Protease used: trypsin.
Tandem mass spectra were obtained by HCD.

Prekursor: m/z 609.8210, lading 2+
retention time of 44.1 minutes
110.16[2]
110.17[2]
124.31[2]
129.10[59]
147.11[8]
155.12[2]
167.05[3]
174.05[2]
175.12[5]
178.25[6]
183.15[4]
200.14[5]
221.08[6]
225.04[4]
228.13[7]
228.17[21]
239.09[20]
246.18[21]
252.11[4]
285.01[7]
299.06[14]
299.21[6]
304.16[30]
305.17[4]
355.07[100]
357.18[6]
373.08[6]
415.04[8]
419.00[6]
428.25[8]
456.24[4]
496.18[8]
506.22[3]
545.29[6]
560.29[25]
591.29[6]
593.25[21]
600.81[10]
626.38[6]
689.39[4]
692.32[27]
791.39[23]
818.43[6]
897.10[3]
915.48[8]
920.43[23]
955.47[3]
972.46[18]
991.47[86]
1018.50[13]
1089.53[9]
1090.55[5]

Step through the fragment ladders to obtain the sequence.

The precursor, m/z 609.8210 with charge state 2+, has neutral mass 1217.627 Da.

y series, C-terminal end first, starting from the mass of water plus a proton (19.018):
y1 175.12: +156.10 = R
y2 304.16: +129.04 = E
y4 506.22: +202.06 = a mass that would fit A + M, or C + V, or D + S
y5 593.25: +87.03 = S
y6 692.32: +99.07 = V
y7 791.39: +99.07 = V
y8 920.43: +129.04 = E
y9 991.47: +71.04 = A
Between the last y ion and the whole peptide (MH+): 227.16 = a mass that would fit K + V

b series, read from the N-terminus, beginning at a proton (1.007):
b2 228.17: +227.16 = a mass that would fit K + V
b3 299.21: +71.04 = A
b4 428.25: +129.04 = E
b6 626.38: +198.13 = possibly V + V
b(n) 915.48: +289.10 = a mass that would fit C + W
Beyond the last b ion, up to the whole peptide (MH+, less water): 285.14 = a mass that would fit E + R, or V + W

From these steps alone: <gap 227.16>AEVVS<gap 202.06>ER.

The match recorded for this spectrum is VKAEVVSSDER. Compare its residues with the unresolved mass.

The gap of 227.16 is VK, calculated 227.163.
The gap of 202.06 is SD, calculated 202.059.
Its calculated mass is 1217.625 Da, and the precursor gives 1217.627.

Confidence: 99%
Fragment ions:
  991.47 y9
  304.16 y2
  692.32 y6
  560.29 y10 2+
  920.43 y8
  791.39 y7
  228.17 b2
  593.25 y5
  600.81 precursor-H2O 2+
  428.25 b4
  915.48 b9
  626.38 b6
  299.21 b3
  200.14 internal KA
  175.12 y1
  506.22 y4